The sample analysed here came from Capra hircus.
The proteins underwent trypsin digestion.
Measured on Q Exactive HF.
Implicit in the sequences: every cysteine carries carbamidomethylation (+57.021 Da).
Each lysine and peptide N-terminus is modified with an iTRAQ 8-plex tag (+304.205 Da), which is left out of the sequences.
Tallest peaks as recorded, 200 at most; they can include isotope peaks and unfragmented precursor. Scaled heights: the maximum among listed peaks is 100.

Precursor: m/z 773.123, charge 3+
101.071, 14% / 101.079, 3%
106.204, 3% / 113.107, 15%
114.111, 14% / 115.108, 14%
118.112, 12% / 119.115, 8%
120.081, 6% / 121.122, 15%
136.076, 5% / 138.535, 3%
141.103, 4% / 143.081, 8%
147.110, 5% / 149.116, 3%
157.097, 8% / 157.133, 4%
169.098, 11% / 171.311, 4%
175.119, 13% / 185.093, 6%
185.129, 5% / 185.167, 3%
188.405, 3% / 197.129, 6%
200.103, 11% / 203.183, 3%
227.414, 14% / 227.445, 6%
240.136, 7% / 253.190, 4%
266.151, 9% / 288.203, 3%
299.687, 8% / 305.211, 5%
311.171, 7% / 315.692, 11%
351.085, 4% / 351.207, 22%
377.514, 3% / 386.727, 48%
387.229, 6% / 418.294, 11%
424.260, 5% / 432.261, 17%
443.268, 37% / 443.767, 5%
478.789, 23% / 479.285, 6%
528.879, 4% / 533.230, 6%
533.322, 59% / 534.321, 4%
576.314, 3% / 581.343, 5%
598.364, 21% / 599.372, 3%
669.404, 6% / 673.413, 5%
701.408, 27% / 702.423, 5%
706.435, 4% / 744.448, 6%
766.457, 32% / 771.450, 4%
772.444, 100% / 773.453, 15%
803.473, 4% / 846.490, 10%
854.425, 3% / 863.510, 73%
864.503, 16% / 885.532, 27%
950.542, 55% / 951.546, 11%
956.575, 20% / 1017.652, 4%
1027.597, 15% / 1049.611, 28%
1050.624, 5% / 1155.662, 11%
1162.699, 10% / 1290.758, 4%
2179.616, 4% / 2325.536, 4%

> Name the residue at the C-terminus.
The residue is arginine (R).

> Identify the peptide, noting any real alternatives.
LDPAALAAQLVSPPAPAAALR
Posterior probability: 99%

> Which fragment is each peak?
y9 (863.510); b2 (533.322); y10 (950.542); y8 (766.457); y11 (1049.611); b4 (701.408); b6 (885.532); y6 (598.364); b7 (956.575); y9++ (432.261); tag reporter (113.107); b8 (1027.597); tag reporter (121.122); tag reporter (114.111); imm Q (101.071); tag reporter (115.108); y1 (175.119); tag reporter (118.112); b1 (418.294); internal PA (169.098); internal AQ (200.103); y10 iso1 (951.546); b9 (1155.662); y12 (1162.699); y9-NH3 (846.490); internal PPA (266.151); y6++ (299.687); internal SP-CO (157.097); tag reporter (119.115); internal AA (143.081); internal APAA (311.171); internal PAA (240.136); internal SP (185.093); y7 (669.404); y6-NH3 (581.343); internal AL (185.129); y11 iso1 (1050.624); intact tag (305.211); internal AL-CO (157.133); internal PA-CO (141.103); b2 iso1 (534.321); y13 (1290.758); y6 iso1 (599.372); y2 (288.203)

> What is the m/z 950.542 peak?
The identity of the m/z 950.542 peak is y10: the last 10 residues (SPPAPAAALR), charge 1+.

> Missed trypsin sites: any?
None present.